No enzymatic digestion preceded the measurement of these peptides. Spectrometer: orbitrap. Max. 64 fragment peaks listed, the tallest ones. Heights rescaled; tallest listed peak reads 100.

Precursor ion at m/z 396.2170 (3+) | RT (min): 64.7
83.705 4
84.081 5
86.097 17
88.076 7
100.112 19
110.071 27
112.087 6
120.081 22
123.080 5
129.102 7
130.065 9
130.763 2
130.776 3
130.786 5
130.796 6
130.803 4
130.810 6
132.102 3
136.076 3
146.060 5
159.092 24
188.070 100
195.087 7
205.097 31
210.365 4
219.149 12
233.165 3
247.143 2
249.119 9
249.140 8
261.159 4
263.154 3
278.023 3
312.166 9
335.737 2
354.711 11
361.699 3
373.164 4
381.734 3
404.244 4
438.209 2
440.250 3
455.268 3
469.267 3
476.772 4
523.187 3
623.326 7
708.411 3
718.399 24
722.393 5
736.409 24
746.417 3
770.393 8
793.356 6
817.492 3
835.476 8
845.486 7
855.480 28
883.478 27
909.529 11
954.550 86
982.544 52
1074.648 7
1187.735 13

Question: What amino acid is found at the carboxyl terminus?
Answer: That is tryptophan (W).

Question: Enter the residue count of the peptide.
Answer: Residue count: 10.

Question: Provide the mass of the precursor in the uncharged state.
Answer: The calculation (m/z − 1.00728) × 3 returns 1185.629 Da.

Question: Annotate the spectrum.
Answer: y1 = 205.097 | b2 = 195.087 | b4 = 438.209 | b6 = 623.326 | b6(2+) = 312.166 | b7 = 736.409 | b8 = 883.478 | b9 = 982.544 | b7-H2O = 718.399 | a7 = 708.411 | a8 = 855.480 | a9 = 954.550 | Imm-K-NH3 = 84.081 | Imm-L/I = 86.097 | Imm-H = 110.071 | Imm-F = 120.081 | Imm-W = 159.092

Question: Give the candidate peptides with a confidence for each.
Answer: HGKDGKIFVW
Match confidence: 99%
Competing matches: none in contention